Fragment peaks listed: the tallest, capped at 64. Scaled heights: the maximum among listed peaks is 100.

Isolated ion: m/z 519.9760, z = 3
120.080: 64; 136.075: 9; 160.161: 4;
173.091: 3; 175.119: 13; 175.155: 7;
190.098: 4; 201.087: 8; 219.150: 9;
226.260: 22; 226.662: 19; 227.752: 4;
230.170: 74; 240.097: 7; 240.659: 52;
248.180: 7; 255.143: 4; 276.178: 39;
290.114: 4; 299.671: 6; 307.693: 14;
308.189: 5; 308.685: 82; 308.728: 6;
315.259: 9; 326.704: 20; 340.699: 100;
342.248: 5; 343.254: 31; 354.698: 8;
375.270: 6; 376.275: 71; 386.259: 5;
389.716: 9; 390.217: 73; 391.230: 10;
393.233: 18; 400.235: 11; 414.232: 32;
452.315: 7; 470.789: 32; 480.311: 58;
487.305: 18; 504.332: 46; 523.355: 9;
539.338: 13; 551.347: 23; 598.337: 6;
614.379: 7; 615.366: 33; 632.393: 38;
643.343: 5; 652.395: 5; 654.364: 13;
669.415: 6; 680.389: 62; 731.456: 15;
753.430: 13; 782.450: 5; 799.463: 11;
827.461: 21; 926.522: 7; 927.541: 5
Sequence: [TMT6plex]-IHAEFVQQK[TMT6plex], 99%
Modifications: a TMT 6/10/11-plex tag on the N-terminus and a TMT 6/10/11-plex tag on K9; Formula: C66[13C]8H118N16[15N]2O18; Mass error: -1.2 ppm; Intensity explained: 64%; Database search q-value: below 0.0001; Protein: E3 ubiquitin-protein ligase TRIM21 (TRIM21, P19474); Position in protein: 178-186
Peak assignments: 120.08 [imm(F)] | 173.09 [internal-AE-28] | 201.09 [internal-AE] | 230.17 [intact tag] | 240.66 [b2^2] | 276.18 [b3^2] | 308.19 [y3-17^2] | 315.26 [a1] | 340.70 [b4^2] | 343.25 [b1] | 376.28 [y1] | 414.23 [b5^2] | 452.32 [a2] | 480.31 [b2] | 487.31 [y2-17] | 504.33 [y2] | 523.36 [a3] | 551.35 [b3] | 614.38 [y3-18] | 615.37 [y3-17] | 632.39 [y3] | 652.40 [a4] | 680.39 [b4] | 731.46 [y4] | 799.46 [a5] | 827.46 [b5] | 926.52 [b6]

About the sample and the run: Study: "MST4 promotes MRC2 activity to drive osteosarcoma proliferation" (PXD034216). Organism: Homo sapiens. Sample details: strain: SaOS-2; material: osteosarcoma cells; tmt mix: MST4 overexpression and empty vector control, three replicates each. The proteins underwent trypsin digestion. Instrument: Orbitrap Fusion; fragmentation: HCD.